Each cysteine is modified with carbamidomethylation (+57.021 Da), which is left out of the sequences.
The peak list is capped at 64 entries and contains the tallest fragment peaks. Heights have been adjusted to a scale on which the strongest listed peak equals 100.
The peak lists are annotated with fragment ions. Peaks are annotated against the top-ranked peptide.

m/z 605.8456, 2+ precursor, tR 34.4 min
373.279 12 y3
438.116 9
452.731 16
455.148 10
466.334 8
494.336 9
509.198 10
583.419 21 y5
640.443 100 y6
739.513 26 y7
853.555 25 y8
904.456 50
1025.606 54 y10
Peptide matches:
1. ANGDNVGPLLLK, probability 0.99
Modified residues: none; Chemical formula: C53H91N15O17; Precursor error: +4.1 ppm; Intensity explained: 68%; Backbone bonds with an ion: 6 of 11; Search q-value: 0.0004; From protein: CDGSH iron-sulfur domain-containing protein NEET (NEET, Q9FLI7); Stretches of unproven order: A1-N2, G3-D4, P8-L9, L10-K12

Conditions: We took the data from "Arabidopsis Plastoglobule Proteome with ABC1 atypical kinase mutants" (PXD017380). The sample analysed here came from Arabidopsis thaliana. Recorded for this sample: strain: Col-0; time: 2.5 weeks growth; medium: soil, 16 hour photoperiod. The digest was prepared with trypsin. Data were collected on Q Exactive.